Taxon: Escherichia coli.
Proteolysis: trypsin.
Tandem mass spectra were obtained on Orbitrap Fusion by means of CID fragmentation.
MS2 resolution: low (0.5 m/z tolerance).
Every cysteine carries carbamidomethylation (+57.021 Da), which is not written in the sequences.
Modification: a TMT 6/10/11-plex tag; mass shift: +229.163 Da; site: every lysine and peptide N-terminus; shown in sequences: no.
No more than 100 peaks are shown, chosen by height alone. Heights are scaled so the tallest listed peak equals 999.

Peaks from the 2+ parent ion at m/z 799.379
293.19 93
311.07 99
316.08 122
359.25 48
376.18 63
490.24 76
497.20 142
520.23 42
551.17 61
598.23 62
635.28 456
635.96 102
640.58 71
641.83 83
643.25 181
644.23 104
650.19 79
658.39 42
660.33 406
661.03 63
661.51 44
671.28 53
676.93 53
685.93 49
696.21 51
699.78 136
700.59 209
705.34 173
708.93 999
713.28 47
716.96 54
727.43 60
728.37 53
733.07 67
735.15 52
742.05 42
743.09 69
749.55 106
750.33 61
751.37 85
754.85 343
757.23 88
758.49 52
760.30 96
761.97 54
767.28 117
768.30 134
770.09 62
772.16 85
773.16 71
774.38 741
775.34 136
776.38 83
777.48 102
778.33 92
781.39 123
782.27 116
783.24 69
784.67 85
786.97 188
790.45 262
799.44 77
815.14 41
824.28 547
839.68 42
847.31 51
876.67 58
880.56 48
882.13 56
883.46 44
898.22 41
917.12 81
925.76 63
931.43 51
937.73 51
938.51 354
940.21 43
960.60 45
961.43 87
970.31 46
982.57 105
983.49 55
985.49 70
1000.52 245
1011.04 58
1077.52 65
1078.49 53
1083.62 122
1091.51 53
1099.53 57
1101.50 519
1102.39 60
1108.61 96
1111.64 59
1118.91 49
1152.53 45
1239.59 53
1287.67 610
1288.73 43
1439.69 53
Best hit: EMGINPETWEY
Estimated confidence: 0.99
Elemental formula: C69[13C]4H105N14[15N]O23S
Share of listed intensity explained: 40%
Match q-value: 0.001
From protein: Met repressor (metJ, P0A8U8)
Precursor neutral mass: 1596.743 Da
Order taken from the database: G3-I4, P6-E7, E10-Y11
Labelled peaks:
774.38  b5+
1287.67  b9+
824.28  y6+
1101.50  b8+
660.33  b4+
938.51  y7+
790.45  p-H2O++
1000.52  b7+
497.20  y3+
775.34  b5+ iso1
1083.62  b8-H2O+
982.57  b7-H2O+
311.07  y2+
1108.61  y9+
293.19  y2-H2O+
490.24  b2+
598.23  y4+
1102.39  b8+ iso1
1091.51  y9-NH3+
1239.59  y10+
359.25  b1+
1288.73  b9+ iso1